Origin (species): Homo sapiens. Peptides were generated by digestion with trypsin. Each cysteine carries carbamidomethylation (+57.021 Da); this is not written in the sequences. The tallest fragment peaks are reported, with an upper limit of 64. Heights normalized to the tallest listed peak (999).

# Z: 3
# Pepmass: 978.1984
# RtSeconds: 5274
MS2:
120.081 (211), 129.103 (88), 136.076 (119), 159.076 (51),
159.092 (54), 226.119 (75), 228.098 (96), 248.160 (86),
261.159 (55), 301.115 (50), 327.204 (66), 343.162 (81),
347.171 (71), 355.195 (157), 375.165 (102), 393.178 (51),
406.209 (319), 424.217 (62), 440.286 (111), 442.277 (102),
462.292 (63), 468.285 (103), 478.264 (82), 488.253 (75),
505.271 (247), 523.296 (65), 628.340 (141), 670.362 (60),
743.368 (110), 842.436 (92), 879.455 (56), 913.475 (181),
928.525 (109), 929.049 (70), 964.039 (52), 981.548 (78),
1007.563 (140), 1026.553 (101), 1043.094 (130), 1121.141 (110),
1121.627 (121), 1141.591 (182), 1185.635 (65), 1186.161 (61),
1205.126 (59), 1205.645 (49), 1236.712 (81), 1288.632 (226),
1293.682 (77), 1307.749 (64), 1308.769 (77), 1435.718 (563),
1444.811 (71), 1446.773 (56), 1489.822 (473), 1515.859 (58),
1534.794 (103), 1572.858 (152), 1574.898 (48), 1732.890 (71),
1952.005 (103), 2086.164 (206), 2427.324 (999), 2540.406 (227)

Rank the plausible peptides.
ASSFLGEK(fo)ASAGLLGAHAAAITAYALTLTK (fairly confident)

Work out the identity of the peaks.
* 120.081 = imm(F)
* 129.103 = y(1)-H2O
* 136.076 = imm(Y)
* 159.076 = b(2)
* 228.098 = b(3)-H2O
* 248.160 = y(2)
* 261.159 = int(FL)
* 327.204 = int(AAAI)
* 343.162 = int(GEK(fo))
* 375.165 = b(4)-H2O
* 393.178 = b(4)
* 462.292 = y(4)
* 488.253 = b(5)-H2O
* 928.525 = y(19)(2+)
* 964.039 = y(20)(2+)
* 981.548 = y(9)
* 1007.563 = y(21)(2+)
* 1043.094 = y(22)(2+)
* 1121.141 = y(23)(2+)
* 1185.635 = y(24)(2+)
* 1205.645 = y(25)-NH3(2+)
* 1236.712 = y(12)
* 1307.749 = y(13)
* 1444.811 = y(14)
* 1515.859 = y(15)
* 1572.858 = y(16)
* 1952.005 = b(21)
* 2427.324 = y(25)
* 2540.406 = y(26)

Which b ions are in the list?
b2, b4 and b21.